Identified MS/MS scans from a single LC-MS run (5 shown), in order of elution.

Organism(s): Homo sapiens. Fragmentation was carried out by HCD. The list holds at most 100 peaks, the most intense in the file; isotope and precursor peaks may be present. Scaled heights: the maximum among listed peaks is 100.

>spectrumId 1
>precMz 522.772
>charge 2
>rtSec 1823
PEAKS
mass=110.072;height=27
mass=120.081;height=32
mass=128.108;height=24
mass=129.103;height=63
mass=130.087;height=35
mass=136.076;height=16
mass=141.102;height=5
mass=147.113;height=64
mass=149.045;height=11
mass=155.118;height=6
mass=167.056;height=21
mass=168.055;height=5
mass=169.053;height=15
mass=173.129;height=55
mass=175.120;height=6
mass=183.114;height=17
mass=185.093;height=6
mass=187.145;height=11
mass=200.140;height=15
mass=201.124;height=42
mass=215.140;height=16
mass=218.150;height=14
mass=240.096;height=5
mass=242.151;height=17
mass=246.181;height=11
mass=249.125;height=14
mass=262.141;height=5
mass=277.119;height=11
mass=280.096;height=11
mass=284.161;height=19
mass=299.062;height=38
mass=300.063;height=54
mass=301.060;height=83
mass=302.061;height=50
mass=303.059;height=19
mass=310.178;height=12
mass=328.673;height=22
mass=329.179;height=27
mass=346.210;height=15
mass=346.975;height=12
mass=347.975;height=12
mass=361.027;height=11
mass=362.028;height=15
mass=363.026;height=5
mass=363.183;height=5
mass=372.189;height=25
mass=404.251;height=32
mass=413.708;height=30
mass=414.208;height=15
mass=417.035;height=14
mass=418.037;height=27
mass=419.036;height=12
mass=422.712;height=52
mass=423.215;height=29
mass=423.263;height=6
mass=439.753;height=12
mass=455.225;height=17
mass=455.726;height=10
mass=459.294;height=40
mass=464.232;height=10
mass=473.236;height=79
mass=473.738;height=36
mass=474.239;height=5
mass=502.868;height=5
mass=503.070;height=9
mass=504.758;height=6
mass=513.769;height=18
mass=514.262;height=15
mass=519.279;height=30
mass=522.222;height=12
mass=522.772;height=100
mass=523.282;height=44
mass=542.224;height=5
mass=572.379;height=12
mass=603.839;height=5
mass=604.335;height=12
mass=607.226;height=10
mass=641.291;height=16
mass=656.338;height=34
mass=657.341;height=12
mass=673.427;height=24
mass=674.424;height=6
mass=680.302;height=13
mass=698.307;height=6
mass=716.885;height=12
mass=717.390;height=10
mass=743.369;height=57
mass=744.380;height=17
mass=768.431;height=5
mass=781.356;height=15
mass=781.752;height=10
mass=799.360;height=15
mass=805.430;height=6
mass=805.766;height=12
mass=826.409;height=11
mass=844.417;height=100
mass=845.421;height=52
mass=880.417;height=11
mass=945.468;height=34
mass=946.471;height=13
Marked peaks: precursor++ 522.772, y8+ 844.417, y9++ 473.236, y1+ 147.113, y1-H2O+ 129.103, y7+ 743.369, a2+ 173.129, y8++ 422.712, y8+ isotope 845.421, b2+ 201.124, y9++ isotope 473.738, y1-NH3+ 130.087, y9+ 945.468, y6+ 656.338, y4+ 404.251, y5+ 519.279, y8-H2O++ 413.708, y8++ isotope 423.215, imm(H) 110.072, y7++ 372.189, y6++ 328.673, b3-H2O+ 284.161, precursor-H2O++ 513.769, b2-H2O+ 183.114, b6+ 641.291, b8+ 799.360, precursor-NH3++ 514.262, b8-H2O+ 781.356, y8-H2O++ isotope 414.208, y9+ isotope 946.471, y6+ isotope 657.341, b9-H2O+ 880.417, y2+ 246.181, y8-H2O+ 826.409, y9-H2O++ 464.232, y7-H2O++ 363.183, y9++ 2nd isotope 474.239
Match: VTTSHDASVK (prob. 99%)
Molecular formula: C43H73N13O17
Organism: Homo sapiens

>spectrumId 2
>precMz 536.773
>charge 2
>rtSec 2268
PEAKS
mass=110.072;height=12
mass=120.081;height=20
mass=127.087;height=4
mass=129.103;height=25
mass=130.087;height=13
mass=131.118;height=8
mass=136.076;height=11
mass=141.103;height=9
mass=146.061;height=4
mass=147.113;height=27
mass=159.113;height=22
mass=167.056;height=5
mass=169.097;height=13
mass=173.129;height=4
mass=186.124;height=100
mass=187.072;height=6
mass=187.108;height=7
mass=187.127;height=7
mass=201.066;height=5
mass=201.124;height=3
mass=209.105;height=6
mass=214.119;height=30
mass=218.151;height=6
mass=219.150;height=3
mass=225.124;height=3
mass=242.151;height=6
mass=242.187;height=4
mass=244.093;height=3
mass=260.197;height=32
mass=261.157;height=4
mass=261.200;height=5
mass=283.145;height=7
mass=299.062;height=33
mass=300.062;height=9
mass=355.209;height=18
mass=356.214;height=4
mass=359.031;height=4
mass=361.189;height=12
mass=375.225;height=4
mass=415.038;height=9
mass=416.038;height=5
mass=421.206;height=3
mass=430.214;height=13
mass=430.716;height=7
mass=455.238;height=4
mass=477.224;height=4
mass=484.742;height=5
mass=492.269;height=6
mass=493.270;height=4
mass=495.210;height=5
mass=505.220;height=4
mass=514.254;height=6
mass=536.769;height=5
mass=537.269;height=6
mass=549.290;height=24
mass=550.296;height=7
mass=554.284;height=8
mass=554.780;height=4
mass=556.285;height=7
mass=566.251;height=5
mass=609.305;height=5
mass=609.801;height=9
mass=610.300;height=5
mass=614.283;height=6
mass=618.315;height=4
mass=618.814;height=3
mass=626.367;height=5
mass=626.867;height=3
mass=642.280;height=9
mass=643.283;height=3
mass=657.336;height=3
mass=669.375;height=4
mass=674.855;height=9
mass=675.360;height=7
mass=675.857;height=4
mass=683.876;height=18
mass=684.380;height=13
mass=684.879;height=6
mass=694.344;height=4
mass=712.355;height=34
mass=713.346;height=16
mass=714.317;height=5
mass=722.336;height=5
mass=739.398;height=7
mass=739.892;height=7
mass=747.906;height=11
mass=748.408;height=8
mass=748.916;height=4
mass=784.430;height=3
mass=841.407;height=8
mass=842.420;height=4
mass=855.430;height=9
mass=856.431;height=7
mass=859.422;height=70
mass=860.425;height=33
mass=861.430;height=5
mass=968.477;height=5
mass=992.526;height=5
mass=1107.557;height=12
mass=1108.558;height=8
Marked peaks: a2+ 186.124, y7+ 859.422, y6+ 712.355, y7+ isotope 860.425, b2+ 214.119, y1+ 147.113, y1-H2O+ 129.103, y5+ 549.290, imm(F) 120.081, y3+ 355.209, y1-NH3+ 130.087, y7++ 430.214, b3+ 361.189, imm(H) 110.072, imm(Y) 136.076, a2+ isotope 187.127, y5+ isotope 550.296, y7++ isotope 430.716, y2+ 218.151, internal HA 209.105, y4+ 492.269, precursor++ isotope 537.269, y7+ 2nd isotope 861.430, internal YGHH 495.210, precursor++ 536.769, internal FYGH 505.220, y3+ isotope 356.214, y4+ isotope 493.270, y2-NH3+ 201.124
Match: NVFYGHHAK (prob. 99%)
Molecular formula: C50H69N15O12
Organism: Homo sapiens

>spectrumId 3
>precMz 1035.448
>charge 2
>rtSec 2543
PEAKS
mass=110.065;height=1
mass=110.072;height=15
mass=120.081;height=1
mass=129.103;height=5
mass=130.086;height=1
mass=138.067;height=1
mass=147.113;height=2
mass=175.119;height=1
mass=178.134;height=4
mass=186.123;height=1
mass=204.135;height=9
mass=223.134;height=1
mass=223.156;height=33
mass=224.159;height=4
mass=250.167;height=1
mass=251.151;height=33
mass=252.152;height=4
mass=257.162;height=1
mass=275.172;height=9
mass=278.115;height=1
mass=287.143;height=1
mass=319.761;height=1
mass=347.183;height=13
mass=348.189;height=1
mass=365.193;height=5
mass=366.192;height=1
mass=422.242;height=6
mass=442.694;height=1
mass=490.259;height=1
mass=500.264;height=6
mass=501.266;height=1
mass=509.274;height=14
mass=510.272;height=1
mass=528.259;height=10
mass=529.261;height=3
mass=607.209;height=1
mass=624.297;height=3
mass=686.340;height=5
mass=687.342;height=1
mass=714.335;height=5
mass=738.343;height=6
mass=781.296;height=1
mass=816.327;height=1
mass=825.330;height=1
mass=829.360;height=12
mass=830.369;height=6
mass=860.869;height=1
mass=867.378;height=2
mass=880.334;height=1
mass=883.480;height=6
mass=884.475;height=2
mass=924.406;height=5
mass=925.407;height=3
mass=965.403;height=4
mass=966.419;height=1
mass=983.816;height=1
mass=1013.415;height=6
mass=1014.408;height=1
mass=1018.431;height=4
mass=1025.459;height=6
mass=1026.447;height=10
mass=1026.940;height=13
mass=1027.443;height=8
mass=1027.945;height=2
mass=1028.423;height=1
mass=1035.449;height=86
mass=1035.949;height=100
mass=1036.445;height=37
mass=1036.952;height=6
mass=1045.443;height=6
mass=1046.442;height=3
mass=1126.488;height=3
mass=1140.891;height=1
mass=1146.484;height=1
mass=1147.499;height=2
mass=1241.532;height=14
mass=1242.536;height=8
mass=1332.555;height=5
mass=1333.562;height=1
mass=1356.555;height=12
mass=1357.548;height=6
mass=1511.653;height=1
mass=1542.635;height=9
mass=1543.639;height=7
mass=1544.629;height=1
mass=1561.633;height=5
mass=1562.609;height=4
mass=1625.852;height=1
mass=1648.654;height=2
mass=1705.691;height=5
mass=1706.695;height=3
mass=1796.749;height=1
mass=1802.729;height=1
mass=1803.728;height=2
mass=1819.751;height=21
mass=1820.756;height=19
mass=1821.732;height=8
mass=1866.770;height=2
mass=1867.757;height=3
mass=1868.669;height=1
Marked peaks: precursor++ isotope 1035.949, precursor++ 1035.449, precursor++ 2nd isotope 1036.445, b2+ 251.151, a2+ 223.156, y16+ 1819.751, y16+ isotope 1820.756, imm(H) 110.072, y5+ 509.274, y12+ 1241.532, precursor-H2O++ isotope 1026.940, b3-H2O+ 347.183, y13+ 1356.555, b6+ 829.360, precursor-H2O++ 1026.447, b4+ 528.259, y14+ 1542.635, y3+ 275.172, y2+ 204.135, precursor-H2O++ 2nd isotope 1027.443, y12+ isotope 1242.536, y14+ isotope 1543.639, precursor++ 3rd isotope 1036.952, y4+ 422.242, y13+ isotope 1357.548, y10+ 1025.459, y7+ 738.343, b6+ isotope 830.369, a4+ 500.264, b8+ 1045.443, b3+ 365.193, b13+ 1561.633, b5+ 714.335, y15+ 1705.691, b11+ 1332.555, y1-H2O+ 129.103, a5+ 686.340, y9+ 924.406, a2+ isotope 224.159, b2+ isotope 252.152, y9+ isotope 925.407, y15+ isotope 1706.695, b4+ isotope 529.261, b8+ isotope 1046.442, y6+ 624.297, b16+ 1866.770, precursor-H2O++ 3rd isotope 1027.945, y1+ 147.113, y16-NH3+ isotope 1803.728, b14+ 1648.654, y8+ 867.378, y16-NH3+ 1802.729, b9+ 1146.484, b8-NH3+ 1028.423, y1-NH3+ 130.086, b11+ isotope 1333.562, a5+ isotope 687.342, y2-H2O+ 186.123, b3-H2O+ isotope 348.189, imm(F) 120.081, a4+ isotope 501.266, b14-NH3++ 816.327, internal NY 278.115, y3-H2O+ 257.162
Match: HINYWDSETGENDSFAGK (prob. 99%)
Molecular formula: C90H124N24O33
Organism: Homo sapiens

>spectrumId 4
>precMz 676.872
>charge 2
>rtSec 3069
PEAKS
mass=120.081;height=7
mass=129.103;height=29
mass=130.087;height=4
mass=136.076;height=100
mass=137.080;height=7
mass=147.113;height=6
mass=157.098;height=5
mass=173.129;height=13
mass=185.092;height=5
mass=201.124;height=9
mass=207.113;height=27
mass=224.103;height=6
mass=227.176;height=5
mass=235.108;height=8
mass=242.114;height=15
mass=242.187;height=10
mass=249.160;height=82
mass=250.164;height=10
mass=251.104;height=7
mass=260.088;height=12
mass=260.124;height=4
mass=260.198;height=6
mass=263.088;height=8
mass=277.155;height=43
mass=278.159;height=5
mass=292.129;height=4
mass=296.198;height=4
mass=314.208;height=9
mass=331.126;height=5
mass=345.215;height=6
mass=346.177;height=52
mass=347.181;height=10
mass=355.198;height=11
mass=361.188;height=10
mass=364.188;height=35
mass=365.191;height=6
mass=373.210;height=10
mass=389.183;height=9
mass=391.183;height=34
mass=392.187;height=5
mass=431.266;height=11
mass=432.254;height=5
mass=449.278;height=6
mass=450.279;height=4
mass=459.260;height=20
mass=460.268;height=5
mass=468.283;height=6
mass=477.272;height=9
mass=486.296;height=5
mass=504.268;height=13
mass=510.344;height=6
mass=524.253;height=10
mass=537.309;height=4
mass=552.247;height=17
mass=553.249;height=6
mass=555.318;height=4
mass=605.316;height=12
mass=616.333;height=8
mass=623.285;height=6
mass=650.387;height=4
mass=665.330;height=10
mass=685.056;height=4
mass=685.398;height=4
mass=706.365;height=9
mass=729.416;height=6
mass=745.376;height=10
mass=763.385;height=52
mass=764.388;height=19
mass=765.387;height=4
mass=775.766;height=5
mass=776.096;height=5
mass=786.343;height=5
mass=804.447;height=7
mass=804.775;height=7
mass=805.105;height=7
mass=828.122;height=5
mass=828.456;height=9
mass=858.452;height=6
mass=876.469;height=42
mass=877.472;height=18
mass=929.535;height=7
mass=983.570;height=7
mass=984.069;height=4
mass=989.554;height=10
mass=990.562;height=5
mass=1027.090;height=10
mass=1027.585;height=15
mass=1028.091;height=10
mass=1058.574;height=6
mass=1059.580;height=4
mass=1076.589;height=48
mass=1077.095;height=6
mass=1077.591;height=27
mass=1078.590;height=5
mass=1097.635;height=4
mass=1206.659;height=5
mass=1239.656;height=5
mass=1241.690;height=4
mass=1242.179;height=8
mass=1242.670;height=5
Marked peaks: imm(Y) 136.076, a2+ 249.160, b3-H2O+ 346.177, y7+ 763.385, y10+ 1076.589, b2+ 277.155, y8+ 876.469, b3+ 364.188, y3+ 391.183, y10+ isotope 1077.591, b4-H2O+ 459.260, y7+ isotope 764.388, y8+ isotope 877.472, internal GTT-H2O 242.114, y4+ 504.268, internal SI-CO 173.129, y5+ 605.316, internal LGTT 373.210, a2+ isotope 250.164, internal LK 242.187, b3-H2O+ isotope 347.181, y7-H2O+ 745.376, y9+ 989.554, internal SI 201.124, internal SIL 314.208, b4+ 477.272, y6+ 706.365, y2+ 263.088, imm(Y) isotope 137.080, internal YS 251.104, y8-H2O+ 858.452, y10-H2O+ 1058.574, a4+ 449.278, b3+ isotope 365.191, b2+ isotope 278.159, y9+ isotope 990.562, internal IL 227.176, y11+ 1239.656, y3+ isotope 392.187, y10+ 2nd isotope 1078.590, internal GTT 260.124, internal SIL-H2O 296.198, y10-H2O+ isotope 1059.580, a4+ isotope 450.279, y7+ 2nd isotope 765.387
Match: LYSILGTTLKDE (prob. 99%)
Molecular formula: C61H101N13O21
Organism: Homo sapiens

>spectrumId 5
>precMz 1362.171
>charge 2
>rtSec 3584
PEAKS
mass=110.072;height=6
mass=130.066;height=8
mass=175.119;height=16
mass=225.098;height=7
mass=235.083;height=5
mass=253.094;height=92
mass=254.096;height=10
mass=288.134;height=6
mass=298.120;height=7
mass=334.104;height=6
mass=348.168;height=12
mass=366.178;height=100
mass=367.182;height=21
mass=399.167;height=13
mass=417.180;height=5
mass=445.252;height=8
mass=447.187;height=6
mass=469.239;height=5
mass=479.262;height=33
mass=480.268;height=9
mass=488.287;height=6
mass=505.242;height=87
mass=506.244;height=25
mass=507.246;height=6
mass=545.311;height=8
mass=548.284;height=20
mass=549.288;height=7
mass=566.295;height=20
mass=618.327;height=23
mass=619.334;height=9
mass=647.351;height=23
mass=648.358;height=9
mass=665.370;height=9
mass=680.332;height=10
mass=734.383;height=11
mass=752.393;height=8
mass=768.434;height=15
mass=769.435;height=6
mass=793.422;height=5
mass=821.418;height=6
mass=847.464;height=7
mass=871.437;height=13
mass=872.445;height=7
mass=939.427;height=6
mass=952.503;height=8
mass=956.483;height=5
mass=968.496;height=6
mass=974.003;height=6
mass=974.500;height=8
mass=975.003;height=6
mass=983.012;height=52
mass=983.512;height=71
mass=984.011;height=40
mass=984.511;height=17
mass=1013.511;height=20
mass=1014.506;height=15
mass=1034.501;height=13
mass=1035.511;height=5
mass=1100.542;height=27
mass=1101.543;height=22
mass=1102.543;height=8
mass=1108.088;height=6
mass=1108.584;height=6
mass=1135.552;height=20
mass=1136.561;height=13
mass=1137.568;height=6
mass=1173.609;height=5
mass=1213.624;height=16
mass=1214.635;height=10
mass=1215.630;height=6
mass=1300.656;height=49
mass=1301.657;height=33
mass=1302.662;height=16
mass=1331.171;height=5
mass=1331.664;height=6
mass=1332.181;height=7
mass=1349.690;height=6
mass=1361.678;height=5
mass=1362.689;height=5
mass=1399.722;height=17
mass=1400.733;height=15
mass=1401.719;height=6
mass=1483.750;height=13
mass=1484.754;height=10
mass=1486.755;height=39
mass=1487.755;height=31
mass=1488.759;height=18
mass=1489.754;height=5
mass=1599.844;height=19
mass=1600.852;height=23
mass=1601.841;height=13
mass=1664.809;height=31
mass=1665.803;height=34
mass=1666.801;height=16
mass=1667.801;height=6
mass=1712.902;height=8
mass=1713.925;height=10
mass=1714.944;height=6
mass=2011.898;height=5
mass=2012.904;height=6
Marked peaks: internal DHL 366.178, y17++ isotope 983.512, y17++ 983.012, y11+ 1300.656, y17++ 2nd isotope 984.011, y13+ 1486.755, y11+ isotope 1301.657, internal DHLL 479.262, y13+ isotope 1487.755, y9+ 1100.542, y14+ isotope 1600.852, y9+ isotope 1101.543, internal DHL isotope 367.182, y8+ 1013.511, y4+ 566.295, y4-H2O+ 548.284, y14+ 1599.844, y13+ 2nd isotope 1488.759, y17++ 3rd isotope 984.511, y12+ 1399.722, y11+ 2nd isotope 1302.662, y1+ 175.119, y10+ 1213.624, y12+ isotope 1400.733, y8+ isotope 1014.506, y5+ 680.332, y10+ isotope 1214.635, internal DHLL isotope 480.268, y9+ 2nd isotope 1102.543, y17-NH3++ 974.500, y4-H2O+ isotope 549.288, y10+ 2nd isotope 1215.630, y17-H2O++ 974.003, imm(H) 110.072, y17-NH3++ isotope 975.003, y6+ 793.422, y13+ 3rd isotope 1489.754, y7+ 956.483
Match: (carb)-C(cam)LWQKDHLLSVSLSGYINYLDR (prob. 90%)
Molecular formula: C122H187N33O36S
Organism: Homo sapiens